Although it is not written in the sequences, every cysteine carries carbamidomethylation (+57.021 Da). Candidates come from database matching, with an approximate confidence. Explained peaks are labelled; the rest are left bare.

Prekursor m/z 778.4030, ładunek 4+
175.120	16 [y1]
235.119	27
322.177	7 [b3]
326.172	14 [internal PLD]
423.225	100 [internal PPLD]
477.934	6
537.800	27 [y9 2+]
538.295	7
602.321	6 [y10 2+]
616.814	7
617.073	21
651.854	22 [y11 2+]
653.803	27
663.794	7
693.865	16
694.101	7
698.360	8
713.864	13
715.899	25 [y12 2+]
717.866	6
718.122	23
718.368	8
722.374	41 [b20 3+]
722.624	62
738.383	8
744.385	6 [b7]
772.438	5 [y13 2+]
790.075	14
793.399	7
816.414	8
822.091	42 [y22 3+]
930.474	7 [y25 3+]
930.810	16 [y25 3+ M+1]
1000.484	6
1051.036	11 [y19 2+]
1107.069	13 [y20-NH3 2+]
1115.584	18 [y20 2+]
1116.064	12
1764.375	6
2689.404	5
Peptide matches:
  [Gln->pyro-Glu]-QIPPLDPHENGNNGTIKVEKPTMQASRR, 0.85
Error: +3.3 ppm
Bonds covered: 12 of 27
Source protein: Ras-related protein Rab-31 (RAB31, Q13636)
Protein's organism: Homo sapiens

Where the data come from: The sample derives from Homo sapiens. Proteins were cut into peptides with trypsin. Fragmentation mode: HCD.